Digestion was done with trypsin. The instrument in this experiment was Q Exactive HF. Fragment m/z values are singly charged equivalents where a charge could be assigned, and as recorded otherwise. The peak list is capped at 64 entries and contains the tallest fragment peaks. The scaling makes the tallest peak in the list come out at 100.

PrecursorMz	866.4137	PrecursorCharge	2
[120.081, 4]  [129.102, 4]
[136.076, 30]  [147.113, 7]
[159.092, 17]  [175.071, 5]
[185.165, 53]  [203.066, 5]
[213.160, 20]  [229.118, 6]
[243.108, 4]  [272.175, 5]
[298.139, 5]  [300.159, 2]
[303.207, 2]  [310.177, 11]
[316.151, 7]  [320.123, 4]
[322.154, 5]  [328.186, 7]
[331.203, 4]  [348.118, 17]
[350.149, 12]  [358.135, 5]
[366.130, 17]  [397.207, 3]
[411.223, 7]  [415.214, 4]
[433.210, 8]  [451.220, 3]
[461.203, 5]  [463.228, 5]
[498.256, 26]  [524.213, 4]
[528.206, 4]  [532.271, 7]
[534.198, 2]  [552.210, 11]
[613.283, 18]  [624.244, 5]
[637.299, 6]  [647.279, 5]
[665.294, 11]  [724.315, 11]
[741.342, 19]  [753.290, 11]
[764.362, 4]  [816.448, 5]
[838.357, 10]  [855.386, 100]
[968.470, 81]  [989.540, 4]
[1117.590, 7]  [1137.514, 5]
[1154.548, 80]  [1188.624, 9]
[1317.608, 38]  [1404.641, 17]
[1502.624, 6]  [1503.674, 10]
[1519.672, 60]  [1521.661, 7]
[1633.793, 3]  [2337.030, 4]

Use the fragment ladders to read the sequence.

Given a precursor m/z of 866.4137 and a charge of 2+, the neutral mass equals 1730.813 Da.

y ions in order from the C-terminus, measured from water plus a proton (19.018):
y1 147.113: +128.095 = K
y2 310.177: +163.064 = Y
y3 411.223: +101.046 = T
y4 498.256: +87.033 = S
y5 613.283: +115.027 = D
y6 741.342: +128.059 = Q
y7 855.386: +114.044 = N
y8 968.470: +113.084 = L/I
y9 1154.548: +186.078 = W
y10 1317.608: +163.060 = Y
y11 1404.641: +87.033 = S
y12 1519.672: +115.031 = perhaps D
From the last y ion to the intact peptide (MH+): 212.15 = a gap (could be L/I + V, in either order)

b ladder from the N-terminus, baseline proton = 1.007:
b2 213.160: +212.153 = a gap (could be L/I + V, in either order)
b3 328.186: +115.026 = perhaps D
b4 415.214: +87.028 = S
b6 764.362: +349.148 = a gap (could be W + Y, in either order)

That gives [gap 212.153][gap 115.026]SYWLNQDSTYK; these steps do not settle the rest. Leu and Ile weigh the same, so both are written L.

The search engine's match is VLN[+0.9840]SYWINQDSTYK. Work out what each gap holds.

Gap 212.153 -> VL (212.152)
Gap 115.026 -> N[+0.9840] (115.027)
Calculated mass 1730.815 Da; observed 1730.813 Da.

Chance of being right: 99%
Explained peaks:
- 147.11: y1
- 310.18: y2
- 411.22: y3
- 498.26: y4
- 613.28: y5
- 741.34: y6
- 855.39: y7
- 968.47: y8
- 1154.55: y9
- 1317.61: y10
- 1404.64: y11
- 1519.67: y12
- 213.16: b2
- 328.19: b3
- 415.21: b4
- 764.36: b6
- 129.10: y1-H2O
- 724.32: y6-NH3
- 838.36: y7-NH3
- 1137.51: y9-NH3
- 397.21: b4-H2O
- 185.17: a2
- 175.07: internal N[+0.9840]S-CO
- 203.07: internal N[+0.9840]S
- 229.12: internal LN[+0.9840]
- 243.11: internal NQ
- 298.14: internal LN[+0.9840]S-H2O
- 316.15: internal LN[+0.9840]S
- 322.15: internal YW-CO
- 348.12: internal N[+0.9840]SY-H2O
- 350.15: internal YW
- 358.14: internal NQD
- 366.13: internal N[+0.9840]SY
- 552.21: internal N[+0.9840]SYW
- 136.08: immonium Y
- 159.09: immonium W